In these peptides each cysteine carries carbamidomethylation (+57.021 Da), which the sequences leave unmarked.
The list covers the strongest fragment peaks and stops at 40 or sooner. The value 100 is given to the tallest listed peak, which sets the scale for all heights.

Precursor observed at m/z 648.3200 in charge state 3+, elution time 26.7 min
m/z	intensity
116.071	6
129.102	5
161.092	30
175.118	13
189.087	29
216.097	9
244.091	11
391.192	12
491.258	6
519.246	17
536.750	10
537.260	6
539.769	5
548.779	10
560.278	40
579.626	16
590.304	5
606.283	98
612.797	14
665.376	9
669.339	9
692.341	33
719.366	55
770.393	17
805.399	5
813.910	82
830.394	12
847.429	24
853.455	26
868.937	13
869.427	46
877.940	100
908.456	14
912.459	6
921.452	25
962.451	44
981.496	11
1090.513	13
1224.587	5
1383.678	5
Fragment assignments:
- 175.12: y1
- 391.19: y3
- 519.25: y4
- 606.28: y5
- 719.37: y6
- 847.43: y7
- 962.45: y8
- 1090.51: y9
- 1383.68: y12
- 692.34: y12++
- 770.39: y13++
- 813.91: y14++
- 877.94: y15++
- 921.45: y16++
- 189.09: b2
- 560.28: b5
- 853.46: b8
- 981.50: b9
- 491.26: b9++
- 548.78: b10++
- 1224.59: b11
- 612.80: b11++
- 669.34: b12++
- 830.39: y7-NH3
- 536.75: y9-H2O++
- 805.40: y14-NH3++
- 868.94: y15-H2O++
- 869.43: y15-NH3++
- 912.46: y16-H2O++
- 539.77: b10-H2O++
- 161.09: a2
- 216.10: int SQ
- 244.09: int QD
Matches:
  TSQSRPPVQDQLSQSER - confident
Modifications: none
Theoretical neutral mass: 1941.9504 Da
Backbone bonds with an ion: 13 of 16
Protein match: Zinc transporter ZIP4 (SLC39A4, Q6P5W5)
Residues: 310-326
Taxon: Homo sapiens
Neutral mass: 1941.938 Da
Residues whose order the peaks leave open: P6-V8, S15-E16

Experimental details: This one is from Homo sapiens. Fragmentation used: HCD.